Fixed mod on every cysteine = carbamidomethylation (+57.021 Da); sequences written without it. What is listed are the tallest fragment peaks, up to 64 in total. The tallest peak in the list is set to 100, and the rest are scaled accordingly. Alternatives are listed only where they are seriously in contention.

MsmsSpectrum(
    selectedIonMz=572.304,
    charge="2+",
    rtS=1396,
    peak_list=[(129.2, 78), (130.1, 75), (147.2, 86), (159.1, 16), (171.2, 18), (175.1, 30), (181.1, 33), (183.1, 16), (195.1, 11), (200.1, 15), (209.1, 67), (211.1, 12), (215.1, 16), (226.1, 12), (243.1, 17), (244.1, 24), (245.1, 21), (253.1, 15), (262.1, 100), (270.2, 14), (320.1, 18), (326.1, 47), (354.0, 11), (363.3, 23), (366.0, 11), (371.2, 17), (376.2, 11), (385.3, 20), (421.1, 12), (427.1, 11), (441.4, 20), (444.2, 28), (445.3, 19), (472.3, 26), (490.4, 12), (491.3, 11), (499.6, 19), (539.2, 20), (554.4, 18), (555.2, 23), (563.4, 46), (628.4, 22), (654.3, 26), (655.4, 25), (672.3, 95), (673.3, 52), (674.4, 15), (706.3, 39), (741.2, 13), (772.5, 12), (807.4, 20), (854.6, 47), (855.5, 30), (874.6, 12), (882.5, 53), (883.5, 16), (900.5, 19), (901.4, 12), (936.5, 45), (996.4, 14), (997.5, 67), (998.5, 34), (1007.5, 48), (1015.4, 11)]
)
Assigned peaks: [(129.2, "y1-H2O"), (147.2, "y1"), (244.1, "y2-H2O"), (253.1, "b2-NH3"), (262.1, "y2"), (270.2, "b2"), (385.3, "b3"), (472.3, "y4"), (563.4, "parent-H2O++"), (654.3, "b6-H2O"), (672.3, "b6"), (673.3, "b6 M+1"), (874.6, "y8"), (882.5, "b8"), (883.5, "b8 M+1"), (997.5, "b9"), (998.5, "b9 M+1")]
Peptide: LRDADTPLDK, very strong, 99%
Modified residues: none | Elemental formula: C48H82N14O18 | Theoretical neutral mass: 1142.5932 Da | Bonds covered: 5 of 9 | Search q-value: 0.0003 | Neutral mass: 1142.593 Da | Residues the ladder does not order: L1-R2, A4-T6, P7-L8

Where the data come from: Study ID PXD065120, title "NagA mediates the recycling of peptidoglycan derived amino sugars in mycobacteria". This sample is of Mycolicibacterium smegmatis origin. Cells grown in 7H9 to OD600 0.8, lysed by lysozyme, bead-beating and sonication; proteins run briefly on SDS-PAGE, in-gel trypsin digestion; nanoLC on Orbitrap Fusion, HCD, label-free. The sample: material: whole cells; medium: Middlebrook 7H9; time: mid-exponential phase (OD600 0.8); genotype: nagA deletion mutant. The proteins had been digested by trypsin. Spectra from Orbitrap Fusion. MS2 resolution: low (0.5 m/z tolerance).